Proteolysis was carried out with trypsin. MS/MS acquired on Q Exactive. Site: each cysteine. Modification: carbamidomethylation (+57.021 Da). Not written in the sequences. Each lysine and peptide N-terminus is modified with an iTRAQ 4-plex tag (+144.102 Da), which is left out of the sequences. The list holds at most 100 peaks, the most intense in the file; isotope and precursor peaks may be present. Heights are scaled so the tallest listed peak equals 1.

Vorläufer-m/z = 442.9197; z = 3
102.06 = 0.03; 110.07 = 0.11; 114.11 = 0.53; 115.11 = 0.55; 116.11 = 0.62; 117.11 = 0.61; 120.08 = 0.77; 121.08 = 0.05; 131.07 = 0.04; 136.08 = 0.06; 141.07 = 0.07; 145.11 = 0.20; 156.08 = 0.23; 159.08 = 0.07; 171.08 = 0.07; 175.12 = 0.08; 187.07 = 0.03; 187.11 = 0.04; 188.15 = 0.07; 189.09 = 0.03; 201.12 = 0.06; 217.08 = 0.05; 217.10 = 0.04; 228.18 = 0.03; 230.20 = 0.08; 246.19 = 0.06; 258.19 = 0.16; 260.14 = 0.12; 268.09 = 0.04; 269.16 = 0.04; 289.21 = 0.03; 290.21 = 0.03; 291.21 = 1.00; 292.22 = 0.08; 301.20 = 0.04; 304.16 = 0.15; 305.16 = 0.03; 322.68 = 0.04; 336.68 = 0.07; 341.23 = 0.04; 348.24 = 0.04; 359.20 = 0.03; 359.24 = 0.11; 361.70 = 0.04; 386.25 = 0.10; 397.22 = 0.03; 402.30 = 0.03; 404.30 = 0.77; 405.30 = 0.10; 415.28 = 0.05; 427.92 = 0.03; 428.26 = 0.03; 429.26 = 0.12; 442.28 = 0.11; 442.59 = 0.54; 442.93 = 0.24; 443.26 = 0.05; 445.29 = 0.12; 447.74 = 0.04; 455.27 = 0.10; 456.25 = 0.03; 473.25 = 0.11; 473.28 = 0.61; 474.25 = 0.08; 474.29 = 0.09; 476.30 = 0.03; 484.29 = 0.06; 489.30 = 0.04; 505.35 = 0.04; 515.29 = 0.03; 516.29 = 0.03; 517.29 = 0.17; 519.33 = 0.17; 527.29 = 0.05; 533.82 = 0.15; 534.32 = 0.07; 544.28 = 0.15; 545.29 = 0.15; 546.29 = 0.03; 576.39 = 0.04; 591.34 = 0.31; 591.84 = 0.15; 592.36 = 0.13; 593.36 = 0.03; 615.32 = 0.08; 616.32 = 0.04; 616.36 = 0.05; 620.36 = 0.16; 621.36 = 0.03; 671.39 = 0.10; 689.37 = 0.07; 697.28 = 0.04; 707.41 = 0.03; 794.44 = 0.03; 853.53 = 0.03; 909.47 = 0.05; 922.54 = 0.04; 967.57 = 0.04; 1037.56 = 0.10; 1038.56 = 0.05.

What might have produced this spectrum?
ITNFSTDIK (0.99)

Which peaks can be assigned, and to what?
reporter: 114.11
reporter: 115.11
reporter: 116.11
reporter: 117.11
immonium F: 120.08
immonium F iso1: 121.08
cleaved tag: 145.11
internal ST-H2O: 171.08
internal ST: 189.09
internal TD: 217.08
a1+: 230.20
b1+: 258.19
y1+: 291.21
y1+ iso1: 292.22
b2-H2O+: 341.23
b2+: 359.24
y2+: 404.30
y2+ iso1: 405.30
a3+: 445.29
b3-H2O+: 455.27
b3-NH3+: 456.25
b3+: 473.28
b3+ iso1: 474.29
y3+: 519.33
a4+: 592.36
a4+ iso1: 593.36
b4+: 620.36
b4+ iso1: 621.36
b5-H2O+: 689.37
y5+: 707.41